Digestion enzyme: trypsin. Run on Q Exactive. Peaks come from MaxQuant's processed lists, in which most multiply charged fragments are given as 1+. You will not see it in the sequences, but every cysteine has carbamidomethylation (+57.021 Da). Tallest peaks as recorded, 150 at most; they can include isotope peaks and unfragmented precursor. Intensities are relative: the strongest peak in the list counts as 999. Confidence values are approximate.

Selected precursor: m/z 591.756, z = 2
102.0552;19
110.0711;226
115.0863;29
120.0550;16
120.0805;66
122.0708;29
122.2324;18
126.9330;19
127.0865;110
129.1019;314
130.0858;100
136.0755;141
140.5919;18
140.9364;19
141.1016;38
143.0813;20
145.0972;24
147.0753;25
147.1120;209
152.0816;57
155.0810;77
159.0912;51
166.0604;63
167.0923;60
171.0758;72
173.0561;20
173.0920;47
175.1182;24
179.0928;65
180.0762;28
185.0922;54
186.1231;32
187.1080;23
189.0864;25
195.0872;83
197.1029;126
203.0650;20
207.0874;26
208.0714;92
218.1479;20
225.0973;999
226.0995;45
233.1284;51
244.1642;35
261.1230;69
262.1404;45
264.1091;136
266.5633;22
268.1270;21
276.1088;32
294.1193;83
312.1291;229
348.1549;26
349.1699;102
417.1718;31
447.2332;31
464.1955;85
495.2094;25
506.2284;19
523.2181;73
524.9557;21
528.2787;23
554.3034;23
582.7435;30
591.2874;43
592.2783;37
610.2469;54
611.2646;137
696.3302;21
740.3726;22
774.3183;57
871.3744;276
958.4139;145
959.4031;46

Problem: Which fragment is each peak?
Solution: [(110.0711, "imm H"), (120.0805, "imm F"), (129.1019, "y1-H2O"), (130.0858, "y1-NH3"), (136.0755, "imm Y"), (147.1120, "y1"), (185.0922, "int. SP"), (197.1029, "a2"), (203.0650, "int. DS"), (207.0874, "b2-H2O"), (225.0973, "b2"), (226.0995, "b2 isotope"), (233.1284, "int. PY-CO"), (261.1230, "int. PY"), (262.1404, "y2"), (294.1193, "b3-H2O"), (312.1291, "b3"), (348.1549, "int. SPY"), (349.1699, "y3"), (464.1955, "y4"), (523.2181, "int. PYFD"), (582.7435, "precursor-H2O 2+"), (610.2469, "int. PYFDS"), (611.2646, "y5"), (774.3183, "y6"), (871.3744, "y7"), (958.4139, "y8")]

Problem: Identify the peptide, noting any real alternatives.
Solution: SHSPYFDSDK
Assignment confidence: near certain, 99%

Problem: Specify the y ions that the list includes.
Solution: y1, y2, y3, y4, y5, y6, y7 and y8.

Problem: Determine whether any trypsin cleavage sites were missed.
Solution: No site was missed.

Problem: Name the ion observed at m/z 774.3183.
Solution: The peak at m/z 774.3183 comes from y6, that is, the last 6 residues (YFDSDK), charge 1+.

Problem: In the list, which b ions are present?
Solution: b2 and b3.